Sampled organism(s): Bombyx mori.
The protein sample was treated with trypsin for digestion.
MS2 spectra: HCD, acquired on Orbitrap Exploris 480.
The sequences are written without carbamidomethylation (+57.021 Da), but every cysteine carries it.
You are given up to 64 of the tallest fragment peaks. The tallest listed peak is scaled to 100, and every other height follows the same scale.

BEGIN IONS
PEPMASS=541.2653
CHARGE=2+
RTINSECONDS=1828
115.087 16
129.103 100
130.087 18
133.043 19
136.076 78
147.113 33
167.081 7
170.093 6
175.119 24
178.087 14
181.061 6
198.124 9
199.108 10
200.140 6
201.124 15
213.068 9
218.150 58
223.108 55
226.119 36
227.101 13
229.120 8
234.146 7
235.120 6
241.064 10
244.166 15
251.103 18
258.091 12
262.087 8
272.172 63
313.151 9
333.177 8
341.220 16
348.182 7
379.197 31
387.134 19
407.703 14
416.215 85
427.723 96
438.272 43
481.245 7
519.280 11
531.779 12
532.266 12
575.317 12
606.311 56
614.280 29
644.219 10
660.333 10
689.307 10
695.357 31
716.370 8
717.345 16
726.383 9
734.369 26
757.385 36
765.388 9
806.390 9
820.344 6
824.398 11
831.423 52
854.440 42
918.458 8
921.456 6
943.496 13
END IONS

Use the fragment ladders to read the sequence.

The precursor's neutral mass is 1080.516 Da, given m/z 541.2653 and charge 2+.

Series: y; read from: C-terminus; start: water plus a proton (19.018):
y1 147.113: +128.095 = K
y2 218.150: +71.037 = A
y3 333.177: +115.027 = D
y5 519.280: +186.103 = perhaps S + V (order unknown)
y6 606.311: +87.031 = S
y7 734.369: +128.058 = Q
y8 831.423: +97.054 = P
y9 918.458: +87.035 = S
Spacing between the final y ion and MH+: 163.07 = Y

Together the steps give YSPQS[186.103]DAK, with each open stretch written as its mass.

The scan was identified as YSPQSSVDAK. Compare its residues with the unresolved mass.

186.103: SV, 186.100 by calculation
Calculated mass 1080.509 Da; observed 1080.516 Da.

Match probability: 90%
Identified fragments: 129.10 = y(1)-H2O; 130.09 = y(1)-NH3; 136.08 = imm. Y; 147.11 = y(1); 200.14 = y(2)-H2O; 201.12 = y(2)-NH3; 218.15 = y(2); 223.11 = a(2); 251.10 = b(2); 313.15 = int. SPQ; 333.18 = y(3); 407.70 = y(8)-NH3^2; 416.22 = y(8)^2; 519.28 = y(5); 606.31 = y(6); 614.28 = int. PQSSVD; 717.35 = y(7)-NH3; 734.37 = y(7); 831.42 = y(8); 918.46 = y(9)